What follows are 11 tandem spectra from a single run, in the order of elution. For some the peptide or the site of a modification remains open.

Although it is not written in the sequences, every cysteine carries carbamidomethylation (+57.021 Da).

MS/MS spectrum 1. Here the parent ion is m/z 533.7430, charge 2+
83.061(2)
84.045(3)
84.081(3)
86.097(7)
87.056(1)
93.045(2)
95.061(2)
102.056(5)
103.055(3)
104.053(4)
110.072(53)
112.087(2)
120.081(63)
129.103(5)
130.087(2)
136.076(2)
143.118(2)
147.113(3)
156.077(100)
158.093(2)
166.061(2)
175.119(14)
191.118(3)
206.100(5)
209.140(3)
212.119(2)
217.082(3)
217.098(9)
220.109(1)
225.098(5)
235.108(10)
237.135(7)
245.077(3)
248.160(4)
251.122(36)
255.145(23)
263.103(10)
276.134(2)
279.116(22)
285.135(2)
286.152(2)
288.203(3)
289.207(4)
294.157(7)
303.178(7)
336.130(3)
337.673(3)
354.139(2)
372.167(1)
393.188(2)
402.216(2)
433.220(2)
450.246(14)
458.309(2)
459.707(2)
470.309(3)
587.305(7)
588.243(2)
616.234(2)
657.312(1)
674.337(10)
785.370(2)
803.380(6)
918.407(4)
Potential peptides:
1. FDESHFQR at M+1	near certain
Bond coverage: 7 of 7
Assigned peaks:
83.061(2) <none>
84.045(3) <immonium E-H2O>
84.081(3) <none>
86.097(7) <none>
87.056(1) <none>
93.045(2) <none>
95.061(2) <none>
102.056(5) <immonium E>
103.055(3) <none>
104.053(4) <none>
110.072(53) <immonium H>
112.087(2) <immonium R-NH3>
120.081(63) <immonium F>
129.103(5) <none>
130.087(2) <none>
136.076(2) <none>
143.118(2) <none>
147.113(3) <none>
156.077(100) <none>
158.093(2) <y1-NH3>
166.061(2) <none>
175.119(14) <y1>
191.118(3) <none>
206.100(5) <none>
209.140(3) <none>
212.119(2) <none>
217.082(3) <internal ES>
217.098(9) <none>
220.109(1) <none>
225.098(5) <internal SH>
235.108(10) <a2>
237.135(7) <none>
245.077(3) <internal DE>
248.160(4) <none>
251.122(36) <none>
255.145(23) <none>
263.103(10) <b2>
276.134(2) <internal FQ>
279.116(22) <none>
285.135(2) <internal HF>
286.152(2) <y2-NH3>
288.203(3) <none>
289.207(4) <none>
294.157(7) <y4++>
303.178(7) <y2>
336.130(3) <internal ESH-H2O>
337.673(3) <y5++>
354.139(2) <internal ESH>
372.167(1) <internal SHF>
393.188(2) <y6-H2O++>
402.216(2) <none>
433.220(2) <y3-NH3>
450.246(14) <y3>
458.309(2) <none>
459.707(2) <y7++>
470.309(3) <none>
587.305(7) <y4>
588.243(2) <a5>
616.234(2) <b5>
657.312(1) <y5-NH3>
674.337(10) <y5>
785.370(2) <y6-H2O>
803.380(6) <y6>
918.407(4) <y7>

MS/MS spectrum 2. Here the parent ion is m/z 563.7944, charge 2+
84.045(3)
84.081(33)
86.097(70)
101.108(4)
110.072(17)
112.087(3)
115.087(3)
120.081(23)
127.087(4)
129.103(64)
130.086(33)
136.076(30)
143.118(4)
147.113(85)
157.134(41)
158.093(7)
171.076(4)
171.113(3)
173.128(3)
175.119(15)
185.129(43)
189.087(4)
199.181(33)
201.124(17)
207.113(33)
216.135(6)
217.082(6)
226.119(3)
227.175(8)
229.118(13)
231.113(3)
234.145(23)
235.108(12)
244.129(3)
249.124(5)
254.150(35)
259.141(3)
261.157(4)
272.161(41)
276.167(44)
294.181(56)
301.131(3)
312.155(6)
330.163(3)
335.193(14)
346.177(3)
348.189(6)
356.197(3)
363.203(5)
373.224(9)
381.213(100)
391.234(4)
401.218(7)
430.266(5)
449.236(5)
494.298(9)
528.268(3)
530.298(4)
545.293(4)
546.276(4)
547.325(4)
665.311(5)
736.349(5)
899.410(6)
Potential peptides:
1. LIYASETSNK at M+1	near certain
Bond coverage: 7 of 9
Assigned peaks:
84.045(3) <immonium E-H2O>
84.081(33) <immonium K-NH3>
86.097(70) <immonium L/I>
101.108(4) <immonium K>
110.072(17) <none>
112.087(3) <none>
115.087(3) <none>
120.081(23) <none>
127.087(4) <none>
129.103(64) <y1-H2O>
130.086(33) <y1-NH3>
136.076(30) <immonium Y>
143.118(4) <none>
147.113(85) <y1>
157.134(41) <none>
158.093(7) <none>
171.076(4) <none>
171.113(3) <none>
173.128(3) <none>
175.119(15) <none>
185.129(43) <none>
189.087(4) <none>
199.181(33) <a2>
201.124(17) <none>
207.113(33) <none>
216.135(6) <none>
217.082(6) <none>
226.119(3) <none>
227.175(8) <b2>
229.118(13) <none>
231.113(3) <none>
234.145(23) <none>
235.108(12) <none>
244.129(3) <y2-NH3>
249.124(5) <none>
254.150(35) <none>
259.141(3) <none>
261.157(4) <y2>
272.161(41) <none>
276.167(44) <none>
294.181(56) <none>
301.131(3) <none>
312.155(6) <none>
330.163(3) <none>
335.193(14) <none>
346.177(3) <none>
348.189(6) <y3>
356.197(3) <none>
363.203(5) <none>
373.224(9) <none>
381.213(100) <none>
391.234(4) <none>
401.218(7) <none>
430.266(5) <none>
449.236(5) <y4>
494.298(9) <none>
528.268(3) <none>
530.298(4) <b5-H2O>
545.293(4) <none>
546.276(4) <none>
547.325(4) <none>
665.311(5) <y6>
736.349(5) <y7>
899.410(6) <y8>

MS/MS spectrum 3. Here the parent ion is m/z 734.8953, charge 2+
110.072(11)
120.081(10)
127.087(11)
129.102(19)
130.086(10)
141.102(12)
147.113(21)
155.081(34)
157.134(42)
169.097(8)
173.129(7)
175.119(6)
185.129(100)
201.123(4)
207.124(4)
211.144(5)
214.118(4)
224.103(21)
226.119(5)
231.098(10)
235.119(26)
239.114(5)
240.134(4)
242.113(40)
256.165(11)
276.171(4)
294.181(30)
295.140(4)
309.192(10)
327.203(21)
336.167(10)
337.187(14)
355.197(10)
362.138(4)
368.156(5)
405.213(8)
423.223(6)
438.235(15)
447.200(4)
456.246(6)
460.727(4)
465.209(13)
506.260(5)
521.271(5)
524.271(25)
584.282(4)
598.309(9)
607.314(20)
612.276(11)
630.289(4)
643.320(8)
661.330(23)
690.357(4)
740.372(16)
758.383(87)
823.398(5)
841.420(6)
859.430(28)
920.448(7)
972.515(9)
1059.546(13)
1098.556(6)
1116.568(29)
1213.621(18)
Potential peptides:
1. LAAPGSITPHTEFK	near certain
Bond coverage: 12 of 13
Source protein: Elongation factor Tu (tuf, P64028)
Assigned peaks:
110.072(11) <immonium H>
120.081(10) <immonium F>
127.087(11) <internal PG-CO>
129.102(19) <y1-H2O>
130.086(10) <y1-NH3>
141.102(12) <internal AP-CO>
147.113(21) <y1>
155.081(34) <internal PG>
157.134(42) <a2>
169.097(8) <internal AP>
173.129(7) <internal SI-CO>
175.119(6) <none>
185.129(100) <b2>
201.123(4) <internal SI>
207.124(4) <internal PH-CO>
211.144(5) <none>
214.118(4) <none>
224.103(21) <internal PGS-H2O>
226.119(5) <internal APG>
231.098(10) <internal TE>
235.119(26) <internal PH>
239.114(5) <internal HT>
240.134(4) <internal AAP>
242.113(40) <internal PGS>
256.165(11) <b3>
276.171(4) <y2-H2O>
294.181(30) <y2>
295.140(4) <none>
309.192(10) <none>
327.203(21) <none>
336.167(10) <internal TPH>
337.187(14) <none>
355.197(10) <internal PGSI>
362.138(4) <none>
368.156(5) <internal HTE>
405.213(8) <y3-H2O>
423.223(6) <y3>
438.235(15) <none>
447.200(4) <none>
456.246(6) <internal PGSIT>
460.727(4) <none>
465.209(13) <internal PHTE>
506.260(5) <y4-H2O>
521.271(5) <y9-H2O++>
524.271(25) <y4>
584.282(4) <none>
598.309(9) <y11-H2O++>
607.314(20) <y11++>
612.276(11) <internal PHTEF>
630.289(4) <none>
643.320(8) <y5-H2O>
661.330(23) <y5>
690.357(4) <none>
740.372(16) <y6-H2O>
758.383(87) <y6>
823.398(5) <none>
841.420(6) <y7-H2O>
859.430(28) <y7>
920.448(7) <none>
972.515(9) <y8>
1059.546(13) <y9>
1098.556(6) <y10-H2O>
1116.568(29) <y10>
1213.621(18) <y11>

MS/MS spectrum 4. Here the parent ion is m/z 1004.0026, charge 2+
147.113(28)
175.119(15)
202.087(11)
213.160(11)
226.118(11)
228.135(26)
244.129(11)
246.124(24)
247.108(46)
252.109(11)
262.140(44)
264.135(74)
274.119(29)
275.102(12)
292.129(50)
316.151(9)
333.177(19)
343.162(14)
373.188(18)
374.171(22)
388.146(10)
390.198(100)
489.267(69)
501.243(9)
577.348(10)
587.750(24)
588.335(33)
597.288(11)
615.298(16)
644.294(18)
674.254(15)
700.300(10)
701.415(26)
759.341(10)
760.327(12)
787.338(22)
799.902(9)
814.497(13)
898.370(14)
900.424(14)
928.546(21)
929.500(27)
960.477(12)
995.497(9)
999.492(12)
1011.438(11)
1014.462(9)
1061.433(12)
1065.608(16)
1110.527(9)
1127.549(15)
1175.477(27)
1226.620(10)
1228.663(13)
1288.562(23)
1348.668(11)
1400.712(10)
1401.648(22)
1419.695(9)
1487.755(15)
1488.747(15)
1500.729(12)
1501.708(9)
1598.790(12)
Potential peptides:
1. QYVQSGDYHNILVVGADK at M+1	near certain
Bond coverage: 14 of 17
Source protein: Beta-ketoacyl-[acyl-carrier-protein] synthase III (fabH, P68795)
Assigned peaks:
147.113(28) <y1>
175.119(15) <none>
202.087(11) <none>
213.160(11) <internal LV>
226.118(11) <none>
228.135(26) <internal VQ>
244.129(11) <y2-H2O>
246.124(24) <none>
247.108(46) <none>
252.109(11) <internal HN>
262.140(44) <y2>
264.135(74) <a2>
274.119(29) <b2-H2O>
275.102(12) <b2-NH3>
292.129(50) <b2>
316.151(9) <y3-NH3>
333.177(19) <y3>
343.162(14) <internal VGAD>
373.188(18) <b3-H2O>
374.171(22) <b3-NH3>
388.146(10) <internal QSGD>
390.198(100) <y4>
489.267(69) <y5>
501.243(9) <b4-H2O>
577.348(10) <none>
587.750(24) <b10-H2O++>
588.335(33) <y6>
597.288(11) <none>
615.298(16) <none>
644.294(18) <b11-H2O++>
674.254(15) <none>
700.300(10) <none>
701.415(26) <y7>
759.341(10) <none>
760.327(12) <b7-H2O>
787.338(22) <none>
799.902(9) <b14-H2O++>
814.497(13) <y8>
898.370(14) <none>
900.424(14) <none>
928.546(21) <y9>
929.500(27) <none>
960.477(12) <none>
995.497(9) <none>
999.492(12) <none>
1011.438(11) <none>
1014.462(9) <none>
1061.433(12) <b9-NH3>
1065.608(16) <y10>
1110.527(9) <none>
1127.549(15) <none>
1175.477(27) <b10-NH3>
1226.620(10) <none>
1228.663(13) <y11>
1288.562(23) <b11-NH3>
1348.668(11) <none>
1400.712(10) <y13>
1401.648(22) <b12-NH3>
1419.695(9) <none>
1487.755(15) <y14>
1488.747(15) <y14 13C>
1500.729(12) <none>
1501.708(9) <none>
1598.790(12) <b14-H2O>

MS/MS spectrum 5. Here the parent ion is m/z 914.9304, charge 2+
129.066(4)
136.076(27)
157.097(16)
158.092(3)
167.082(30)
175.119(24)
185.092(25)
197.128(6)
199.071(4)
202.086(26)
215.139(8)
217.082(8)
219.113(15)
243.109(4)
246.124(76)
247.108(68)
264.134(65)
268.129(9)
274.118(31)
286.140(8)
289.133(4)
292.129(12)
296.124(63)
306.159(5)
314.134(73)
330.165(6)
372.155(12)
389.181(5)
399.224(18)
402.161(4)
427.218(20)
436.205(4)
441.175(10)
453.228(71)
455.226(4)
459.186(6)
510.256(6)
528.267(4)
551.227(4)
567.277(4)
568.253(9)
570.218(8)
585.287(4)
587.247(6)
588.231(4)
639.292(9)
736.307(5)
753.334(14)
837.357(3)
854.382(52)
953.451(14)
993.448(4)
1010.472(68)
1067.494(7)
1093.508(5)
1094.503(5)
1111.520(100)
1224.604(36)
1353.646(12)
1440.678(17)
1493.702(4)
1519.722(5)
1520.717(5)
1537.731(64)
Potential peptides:
1. QYPSEITGVTNADFMR	near certain
Bond coverage: 14 of 15
Assigned peaks:
129.066(4) <none>
136.076(27) <immonium Y>
157.097(16) <internal GV>
158.092(3) <y1-NH3>
167.082(30) <internal PS-H2O>
175.119(24) <y1>
185.092(25) <internal PS>
197.128(6) <internal IT-H2O>
199.071(4) <internal SE-H2O>
202.086(26) <none>
215.139(8) <internal IT>
217.082(8) <internal SE>
219.113(15) <none>
243.109(4) <none>
246.124(76) <none>
247.108(68) <none>
264.134(65) <a2>
268.129(9) <none>
274.118(31) <b2-H2O>
286.140(8) <none>
289.133(4) <y2-NH3>
292.129(12) <b2>
296.124(63) <internal PSE-H2O>
306.159(5) <y2>
314.134(73) <internal PSE>
330.165(6) <internal SEI>
372.155(12) <b3-NH3>
389.181(5) <b3>
399.224(18) <none>
402.161(4) <internal TNAD>
427.218(20) <internal PSEI>
436.205(4) <y3-NH3>
441.175(10) <none>
453.228(71) <y3>
455.226(4) <none>
459.186(6) <b4-NH3>
510.256(6) <none>
528.267(4) <internal PSEIT>
551.227(4) <y4-NH3>
567.277(4) <none>
568.253(9) <y4>
570.218(8) <none>
585.287(4) <internal PSEITG>
587.247(6) <b5-H2O>
588.231(4) <b5-NH3>
639.292(9) <y5>
736.307(5) <y6-NH3>
753.334(14) <y6>
837.357(3) <y7-NH3>
854.382(52) <y7>
953.451(14) <y8>
993.448(4) <y9-NH3>
1010.472(68) <y9>
1067.494(7) <none>
1093.508(5) <y10-H2O>
1094.503(5) <y10-NH3>
1111.520(100) <y10>
1224.604(36) <y11>
1353.646(12) <y12>
1440.678(17) <y13>
1493.702(4) <none>
1519.722(5) <y14-H2O>
1520.717(5) <y14-NH3>
1537.731(64) <y14>

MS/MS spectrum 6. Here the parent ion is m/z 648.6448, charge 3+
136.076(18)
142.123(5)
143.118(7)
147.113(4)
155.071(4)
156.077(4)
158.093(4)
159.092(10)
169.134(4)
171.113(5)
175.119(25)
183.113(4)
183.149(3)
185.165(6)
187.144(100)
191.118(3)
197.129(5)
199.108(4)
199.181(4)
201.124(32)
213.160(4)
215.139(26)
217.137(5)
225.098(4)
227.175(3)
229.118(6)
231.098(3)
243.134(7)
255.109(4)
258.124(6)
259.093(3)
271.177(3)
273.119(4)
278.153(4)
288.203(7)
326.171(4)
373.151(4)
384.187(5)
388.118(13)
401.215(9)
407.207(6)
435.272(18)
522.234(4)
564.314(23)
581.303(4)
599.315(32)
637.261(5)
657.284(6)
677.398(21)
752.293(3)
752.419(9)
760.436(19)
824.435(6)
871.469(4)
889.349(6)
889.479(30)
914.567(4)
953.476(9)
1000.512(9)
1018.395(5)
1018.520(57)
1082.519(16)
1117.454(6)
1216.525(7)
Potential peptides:
1. DLGNTLIVVEHDDDTMR at M+1	near certain
Bond coverage: 10 of 16
Source protein: UvrABC system protein A (uvrA, P63382)
Assigned peaks:
136.076(18) <none>
142.123(5) <none>
143.118(7) <none>
147.113(4) <none>
155.071(4) <none>
156.077(4) <none>
158.093(4) <y1-NH3>
159.092(10) <none>
169.134(4) <none>
171.113(5) <none>
175.119(25) <y1>
183.113(4) <none>
183.149(3) <none>
185.165(6) <none>
187.144(100) <none>
191.118(3) <none>
197.129(5) <none>
199.108(4) <none>
199.181(4) <none>
201.124(32) <a2>
213.160(4) <none>
215.139(26) <none>
217.137(5) <none>
225.098(4) <none>
227.175(3) <none>
229.118(6) <b2>
231.098(3) <none>
243.134(7) <none>
255.109(4) <none>
258.124(6) <none>
259.093(3) <none>
271.177(3) <none>
273.119(4) <none>
278.153(4) <none>
288.203(7) <none>
326.171(4) <none>
373.151(4) <none>
384.187(5) <none>
388.118(13) <none>
401.215(9) <none>
407.207(6) <y3>
435.272(18) <none>
522.234(4) <y4>
564.314(23) <none>
581.303(4) <none>
599.315(32) <none>
637.261(5) <y5>
657.284(6) <none>
677.398(21) <none>
752.293(3) <y6>
752.419(9) <none>
760.436(19) <none>
824.435(6) <none>
871.469(4) <none>
889.349(6) <y7>
889.479(30) <none>
914.567(4) <none>
953.476(9) <none>
1000.512(9) <none>
1018.395(5) <y8>
1018.520(57) <none>
1082.519(16) <none>
1117.454(6) <y9>
1216.525(7) <y10>

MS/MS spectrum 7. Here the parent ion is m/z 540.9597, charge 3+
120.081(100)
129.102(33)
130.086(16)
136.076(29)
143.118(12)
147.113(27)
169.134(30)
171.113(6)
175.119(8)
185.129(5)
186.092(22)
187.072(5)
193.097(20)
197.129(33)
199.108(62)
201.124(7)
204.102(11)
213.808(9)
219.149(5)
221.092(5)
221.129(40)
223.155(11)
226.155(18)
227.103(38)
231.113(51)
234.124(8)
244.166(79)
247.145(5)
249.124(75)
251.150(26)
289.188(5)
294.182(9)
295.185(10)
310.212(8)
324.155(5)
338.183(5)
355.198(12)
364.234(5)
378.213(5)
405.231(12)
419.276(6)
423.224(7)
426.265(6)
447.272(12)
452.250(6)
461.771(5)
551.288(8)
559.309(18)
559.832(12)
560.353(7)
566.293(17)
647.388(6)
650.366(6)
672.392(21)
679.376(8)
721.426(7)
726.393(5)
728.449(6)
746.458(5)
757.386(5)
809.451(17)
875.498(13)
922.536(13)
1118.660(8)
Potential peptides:
1. EFPEPVIHLSVEPK	near certain
Bond coverage: 7 of 13
Assigned peaks:
120.081(100) <immonium F>
129.102(33) <y1-H2O>
130.086(16) <y1-NH3>
136.076(29) <none>
143.118(12) <none>
147.113(27) <y1>
169.134(30) <none>
171.113(6) <none>
175.119(8) <none>
185.129(5) <none>
186.092(22) <none>
187.072(5) <none>
193.097(20) <none>
197.129(33) <none>
199.108(62) <none>
201.124(7) <none>
204.102(11) <none>
213.808(9) <none>
219.149(5) <none>
221.092(5) <none>
221.129(40) <none>
223.155(11) <none>
226.155(18) <y2-H2O>
227.103(38) <none>
231.113(51) <none>
234.124(8) <none>
244.166(79) <y2>
247.145(5) <none>
249.124(75) <a2>
251.150(26) <none>
289.188(5) <none>
294.182(9) <none>
295.185(10) <none>
310.212(8) <internal PVI>
324.155(5) <internal PEP>
338.183(5) <internal HLS>
355.198(12) <y3-H2O>
364.234(5) <internal IHL>
378.213(5) <none>
405.231(12) <y7++>
419.276(6) <none>
423.224(7) <internal PEPV>
426.265(6) <none>
447.272(12) <internal PVIH>
452.250(6) <none>
461.771(5) <y8++>
551.288(8) <none>
559.309(18) <y5>
559.832(12) <y10++>
560.353(7) <internal PVIHL>
566.293(17) <b10-H2O++>
647.388(6) <internal PVIHLS>
650.366(6) <none>
672.392(21) <y6>
679.376(8) <none>
721.426(7) <none>
726.393(5) <none>
728.449(6) <none>
746.458(5) <none>
757.386(5) <none>
809.451(17) <y7>
875.498(13) <none>
922.536(13) <y8>
1118.660(8) <y10>

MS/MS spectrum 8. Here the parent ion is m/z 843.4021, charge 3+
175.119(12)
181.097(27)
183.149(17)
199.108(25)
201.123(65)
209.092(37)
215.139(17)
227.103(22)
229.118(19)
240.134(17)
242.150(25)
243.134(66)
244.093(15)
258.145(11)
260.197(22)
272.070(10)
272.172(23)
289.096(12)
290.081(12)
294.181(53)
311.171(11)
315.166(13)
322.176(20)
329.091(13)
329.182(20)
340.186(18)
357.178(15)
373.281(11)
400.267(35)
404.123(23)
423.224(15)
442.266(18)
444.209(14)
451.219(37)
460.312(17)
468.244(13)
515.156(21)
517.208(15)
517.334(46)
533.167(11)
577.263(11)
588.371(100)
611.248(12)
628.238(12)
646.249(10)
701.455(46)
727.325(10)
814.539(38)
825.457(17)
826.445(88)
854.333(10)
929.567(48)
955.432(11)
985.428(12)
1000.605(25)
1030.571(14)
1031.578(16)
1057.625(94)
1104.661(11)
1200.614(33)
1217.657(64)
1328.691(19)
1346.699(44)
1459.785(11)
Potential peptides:
1. DLQDTFNAIN[Deamidated]GHPDVMHFVEVK at M+1	long shot
2. DLQDTFN[Deamidated]AINGHPDVMHFVEVK at M+1	long shot
Assigned peaks for the leading candidate:
175.119(12) <none>
181.097(27) <none>
183.149(17) <none>
199.108(25) <none>
201.123(65) <a2>
209.092(37) <none>
215.139(17) <none>
227.103(22) <none>
229.118(19) <b2>
240.134(17) <none>
242.150(25) <none>
243.134(66) <none>
244.093(15) <none>
258.145(11) <none>
260.197(22) <none>
272.070(10) <none>
272.172(23) <none>
289.096(12) <none>
290.081(12) <none>
294.181(53) <none>
311.171(11) <none>
315.166(13) <none>
322.176(20) <none>
329.091(13) <none>
329.182(20) <a3>
340.186(18) <none>
357.178(15) <b3>
373.281(11) <none>
400.267(35) <none>
404.123(23) <none>
423.224(15) <none>
442.266(18) <none>
444.209(14) <none>
451.219(37) <none>
460.312(17) <none>
468.244(13) <none>
515.156(21) <none>
517.208(15) <none>
517.334(46) <none>
533.167(11) <none>
577.263(11) <none>
588.371(100) <none>
611.248(12) <none>
628.238(12) <none>
646.249(10) <none>
701.455(46) <none>
727.325(10) <none>
814.539(38) <none>
825.457(17) <none>
826.445(88) <none>
854.333(10) <none>
929.567(48) <none>
955.432(11) <none>
985.428(12) <none>
1000.605(25) <none>
1030.571(14) <none>
1031.578(16) <none>
1057.625(94) <none>
1104.661(11) <none>
1200.614(33) <y10>
1217.657(64) <none>
1328.691(19) <none>
1346.699(44) <none>
1459.785(11) <none>

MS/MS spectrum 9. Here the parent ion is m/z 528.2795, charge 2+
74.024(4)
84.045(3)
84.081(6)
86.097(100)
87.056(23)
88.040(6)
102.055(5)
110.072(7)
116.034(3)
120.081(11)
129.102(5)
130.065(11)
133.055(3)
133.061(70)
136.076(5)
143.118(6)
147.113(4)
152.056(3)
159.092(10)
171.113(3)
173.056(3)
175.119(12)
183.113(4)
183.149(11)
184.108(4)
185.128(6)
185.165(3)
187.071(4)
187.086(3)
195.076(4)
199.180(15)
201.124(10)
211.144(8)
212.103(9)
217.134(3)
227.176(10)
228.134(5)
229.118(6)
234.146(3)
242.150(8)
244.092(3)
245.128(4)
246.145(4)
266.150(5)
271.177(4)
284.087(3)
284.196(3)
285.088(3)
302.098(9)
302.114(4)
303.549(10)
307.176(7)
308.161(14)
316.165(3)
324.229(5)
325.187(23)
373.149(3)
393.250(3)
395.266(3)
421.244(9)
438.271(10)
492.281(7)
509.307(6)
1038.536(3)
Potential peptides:
1. NPILAWDLN	near certain
Bond coverage: 6 of 8
Source protein: Uncharacterized epimerase/dehydratase SAV0553 (SAV0553, Q99W56)
Assigned peaks:
74.024(4) <none>
84.045(3) <none>
84.081(6) <none>
86.097(100) <immonium L/I>
87.056(23) <a1>
88.040(6) <immonium D>
102.055(5) <none>
110.072(7) <none>
116.034(3) <y1-NH3>
120.081(11) <none>
129.102(5) <none>
130.065(11) <none>
133.055(3) <none>
133.061(70) <y1>
136.076(5) <none>
143.118(6) <none>
147.113(4) <none>
152.056(3) <none>
159.092(10) <immonium W>
171.113(3) <none>
173.056(3) <none>
175.119(12) <none>
183.113(4) <none>
183.149(11) <internal PI-CO>
184.108(4) <a2>
185.128(6) <internal LA>
185.165(3) <none>
187.071(4) <none>
187.086(3) <none>
195.076(4) <b2-NH3>
199.180(15) <internal IL-CO>
201.124(10) <none>
211.144(8) <internal PI>
212.103(9) <b2>
217.134(3) <none>
227.176(10) <internal IL>
228.134(5) <y2-H2O>
229.118(6) <y2-NH3>
234.146(3) <none>
242.150(8) <none>
244.092(3) <none>
245.128(4) <none>
246.145(4) <y2>
266.150(5) <none>
271.177(4) <none>
284.087(3) <none>
284.196(3) <none>
285.088(3) <none>
302.098(9) <none>
302.114(4) <internal WD>
303.549(10) <none>
307.176(7) <b3-H2O>
308.161(14) <b3-NH3>
316.165(3) <none>
324.229(5) <internal PIL>
325.187(23) <b3>
373.149(3) <internal AWD>
393.250(3) <none>
395.266(3) <internal PILA>
421.244(9) <b4-NH3>
438.271(10) <b4>
492.281(7) <b5-NH3>
509.307(6) <b5>
1038.536(3) <none>

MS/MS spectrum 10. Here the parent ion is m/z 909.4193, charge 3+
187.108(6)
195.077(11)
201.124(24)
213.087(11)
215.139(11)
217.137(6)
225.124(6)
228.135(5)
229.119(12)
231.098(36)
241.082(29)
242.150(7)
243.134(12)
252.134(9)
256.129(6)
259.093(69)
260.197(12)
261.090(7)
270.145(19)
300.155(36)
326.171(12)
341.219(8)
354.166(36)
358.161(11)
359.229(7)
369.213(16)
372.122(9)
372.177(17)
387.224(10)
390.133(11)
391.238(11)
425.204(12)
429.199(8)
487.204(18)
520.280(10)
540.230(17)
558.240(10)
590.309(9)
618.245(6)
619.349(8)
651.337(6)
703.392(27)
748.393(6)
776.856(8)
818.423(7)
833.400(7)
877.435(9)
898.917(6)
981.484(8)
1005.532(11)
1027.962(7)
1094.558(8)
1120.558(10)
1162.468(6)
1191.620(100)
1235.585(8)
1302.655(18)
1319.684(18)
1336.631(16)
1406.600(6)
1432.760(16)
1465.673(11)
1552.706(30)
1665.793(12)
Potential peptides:
1. EELADIEEMLSETDDKEEVEMLK at M+1	near certain
Bond coverage: 18 of 22
Source protein: Peptide chain release factor 1 (prfA, P66018)
Assigned peaks:
187.108(6) <none>
195.077(11) <none>
201.124(24) <internal LS>
213.087(11) <none>
215.139(11) <internal EL-CO>
217.137(6) <none>
225.124(6) <internal EL-H2O>
228.135(5) <none>
229.119(12) <internal DI>
231.098(36) <a2>
241.082(29) <b2-H2O>
242.150(7) <none>
243.134(12) <internal EL>
252.134(9) <none>
256.129(6) <none>
259.093(69) <b2>
260.197(12) <y2>
261.090(7) <internal EM>
270.145(19) <none>
300.155(36) <internal LAD>
326.171(12) <none>
341.219(8) <none>
354.166(36) <b3-H2O>
358.161(11) <internal DIE>
359.229(7) <none>
369.213(16) <none>
372.122(9) <internal EEM-H2O>
372.177(17) <b3>
387.224(10) <none>
390.133(11) <internal EEM>
391.238(11) <y3>
425.204(12) <b4-H2O>
429.199(8) <internal ELAD>
487.204(18) <internal DIEE>
520.280(10) <y4>
540.230(17) <b5-H2O>
558.240(10) <b5>
590.309(9) <none>
618.245(6) <none>
619.349(8) <y5>
651.337(6) <none>
703.392(27) <none>
748.393(6) <y6>
776.856(8) <y13++>
818.423(7) <none>
833.400(7) <y14++>
877.435(9) <y7>
898.917(6) <y15++>
981.484(8) <none>
1005.532(11) <y8>
1027.962(7) <y17++>
1094.558(8) <none>
1120.558(10) <y9>
1162.468(6) <none>
1191.620(100) <none>
1235.585(8) <y10>
1302.655(18) <none>
1319.684(18) <none>
1336.631(16) <y11>
1406.600(6) <none>
1432.760(16) <none>
1465.673(11) <y12>
1552.706(30) <y13>
1665.793(12) <y14>

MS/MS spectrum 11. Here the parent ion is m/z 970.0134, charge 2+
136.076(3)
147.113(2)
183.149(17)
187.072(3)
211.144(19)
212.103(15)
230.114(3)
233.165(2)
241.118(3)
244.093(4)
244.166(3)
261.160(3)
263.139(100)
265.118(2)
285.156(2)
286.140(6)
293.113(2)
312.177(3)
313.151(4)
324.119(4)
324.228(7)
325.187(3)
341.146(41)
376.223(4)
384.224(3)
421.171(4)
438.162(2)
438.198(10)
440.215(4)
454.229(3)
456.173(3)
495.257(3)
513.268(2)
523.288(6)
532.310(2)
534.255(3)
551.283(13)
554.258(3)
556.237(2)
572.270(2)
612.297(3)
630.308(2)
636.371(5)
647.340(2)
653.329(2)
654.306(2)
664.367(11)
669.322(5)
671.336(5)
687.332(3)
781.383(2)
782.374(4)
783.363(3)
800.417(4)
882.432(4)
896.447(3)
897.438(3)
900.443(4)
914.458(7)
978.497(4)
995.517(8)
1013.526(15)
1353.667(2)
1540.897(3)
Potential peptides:
1. ITQGTEGLNVPNEPIIPF	very likely
Bond coverage: 8 of 17
Source protein: Isocitrate dehydrogenase [NADP] (icd, P65099)
Assigned peaks:
136.076(3) <none>
147.113(2) <none>
183.149(17) <none>
187.072(3) <none>
211.144(19) <none>
212.103(15) <none>
230.114(3) <none>
233.165(2) <none>
241.118(3) <none>
244.093(4) <none>
244.166(3) <none>
261.160(3) <none>
263.139(100) <y2>
265.118(2) <none>
285.156(2) <internal GLN>
286.140(6) <none>
293.113(2) <none>
312.177(3) <none>
313.151(4) <none>
324.119(4) <none>
324.228(7) <internal PII>
325.187(3) <b3-H2O>
341.146(41) <internal PNE>
376.223(4) <y3>
384.224(3) <internal GLNV>
421.171(4) <none>
438.162(2) <none>
438.198(10) <internal PNEP>
440.215(4) <internal VPNE>
454.229(3) <internal NEPI>
456.173(3) <none>
495.257(3) <none>
513.268(2) <none>
523.288(6) <none>
532.310(2) <none>
534.255(3) <none>
551.283(13) <internal PNEPI>
554.258(3) <none>
556.237(2) <none>
572.270(2) <none>
612.297(3) <b6-H2O>
630.308(2) <b6>
636.371(5) <none>
647.340(2) <none>
653.329(2) <none>
654.306(2) <none>
664.367(11) <internal PNEPII>
669.322(5) <b7-H2O>
671.336(5) <none>
687.332(3) <b7>
781.383(2) <none>
782.374(4) <none>
783.363(3) <none>
800.417(4) <b8>
882.432(4) <none>
896.447(3) <b9-H2O>
897.438(3) <b9-NH3>
900.443(4) <none>
914.458(7) <b9>
978.497(4) <none>
995.517(8) <b10-H2O>
1013.526(15) <b10>
1353.667(2) <b13>
1540.897(3) <none>

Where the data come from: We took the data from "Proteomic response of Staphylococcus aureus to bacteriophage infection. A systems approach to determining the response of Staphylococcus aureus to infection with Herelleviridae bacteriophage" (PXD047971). Sample species: Staphylococcus aureus. The sample: strain: SA191REV (sequence type 239); material: cells; medium: LB. Proteins were cut into peptides with trypsin. Data were collected on Q Exactive HF.